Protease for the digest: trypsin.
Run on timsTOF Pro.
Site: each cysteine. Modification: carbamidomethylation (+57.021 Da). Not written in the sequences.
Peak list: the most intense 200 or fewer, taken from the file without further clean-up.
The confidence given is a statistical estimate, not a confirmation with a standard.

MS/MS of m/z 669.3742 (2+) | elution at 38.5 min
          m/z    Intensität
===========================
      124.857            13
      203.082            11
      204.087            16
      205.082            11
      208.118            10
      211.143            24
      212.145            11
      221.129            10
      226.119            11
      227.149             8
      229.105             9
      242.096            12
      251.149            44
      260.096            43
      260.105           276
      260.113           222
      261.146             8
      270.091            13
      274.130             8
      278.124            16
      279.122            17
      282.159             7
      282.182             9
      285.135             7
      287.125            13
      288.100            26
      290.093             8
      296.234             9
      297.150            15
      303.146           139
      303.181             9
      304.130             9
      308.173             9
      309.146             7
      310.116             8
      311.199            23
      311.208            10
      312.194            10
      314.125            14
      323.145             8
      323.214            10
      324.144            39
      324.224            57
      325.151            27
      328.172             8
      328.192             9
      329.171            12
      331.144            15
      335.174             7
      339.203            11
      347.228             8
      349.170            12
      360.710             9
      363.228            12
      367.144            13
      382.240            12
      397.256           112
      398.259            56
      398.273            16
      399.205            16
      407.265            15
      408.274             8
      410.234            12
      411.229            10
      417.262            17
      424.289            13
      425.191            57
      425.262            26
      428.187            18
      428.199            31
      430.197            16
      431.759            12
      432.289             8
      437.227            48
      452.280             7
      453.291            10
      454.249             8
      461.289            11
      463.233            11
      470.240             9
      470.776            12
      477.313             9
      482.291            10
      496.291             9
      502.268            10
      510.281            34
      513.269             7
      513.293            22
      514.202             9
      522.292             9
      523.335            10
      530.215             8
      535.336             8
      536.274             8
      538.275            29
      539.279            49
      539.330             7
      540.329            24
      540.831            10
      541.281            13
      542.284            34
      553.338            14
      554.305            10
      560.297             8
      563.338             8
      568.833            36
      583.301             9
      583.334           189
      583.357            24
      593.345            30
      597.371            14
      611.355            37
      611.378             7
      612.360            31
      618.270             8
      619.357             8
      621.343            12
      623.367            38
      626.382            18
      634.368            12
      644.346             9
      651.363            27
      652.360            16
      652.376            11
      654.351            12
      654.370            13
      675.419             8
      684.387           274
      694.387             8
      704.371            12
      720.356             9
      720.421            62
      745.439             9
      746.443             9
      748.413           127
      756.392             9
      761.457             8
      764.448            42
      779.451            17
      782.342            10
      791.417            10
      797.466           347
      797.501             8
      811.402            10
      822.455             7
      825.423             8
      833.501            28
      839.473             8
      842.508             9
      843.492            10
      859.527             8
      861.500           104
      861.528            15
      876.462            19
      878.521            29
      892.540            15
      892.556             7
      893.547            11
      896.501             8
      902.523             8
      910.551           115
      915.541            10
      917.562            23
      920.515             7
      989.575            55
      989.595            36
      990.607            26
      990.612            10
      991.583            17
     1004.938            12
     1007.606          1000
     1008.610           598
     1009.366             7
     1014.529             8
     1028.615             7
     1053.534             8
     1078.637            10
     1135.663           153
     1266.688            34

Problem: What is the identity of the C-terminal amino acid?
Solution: It is lysine (K).

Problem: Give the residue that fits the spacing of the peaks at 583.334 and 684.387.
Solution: Delta = 101.053; match: threonine (T) (residue mass 101.048).

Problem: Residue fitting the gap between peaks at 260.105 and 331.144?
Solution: The step is 71.039; alanine (A) has residue mass 71.037 and matches it.

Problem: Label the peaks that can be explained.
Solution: b2 (203.082), internal PL (211.143), internal GAP (226.119), b3-H2O (242.096), internal HI (251.149), b3 (260.105), internal APL (282.182), a4 (303.146), internal WH (324.144), b4 (331.144), internal GAPL (339.203), y3 (397.256), y3 M+1 (398.259), internal TWH (425.191), b5 (428.199), internal WHI (437.227), internal ITWH (538.275), b6 (541.281), y4 (583.334), internal PLITW (611.355), b7 (654.370), y5 (684.387), internal PLITWH (748.413), y6-H2O (779.451), y6 (797.466), y7-H2O (892.540), y7-H2O M+1 (893.547), y7 (910.551), y8-H2O (989.595), y8 (1007.606), y8 M+1 (1008.610), y9 (1078.637), y10 (1135.663), y11 (1266.688)

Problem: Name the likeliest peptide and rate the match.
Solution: AMGAPLITWHIK
Est. probability: 99%

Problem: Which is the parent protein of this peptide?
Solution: ATP-dependent protease subunit (CCNA_01522, A0A0H3C7K1), residues 51 to 62.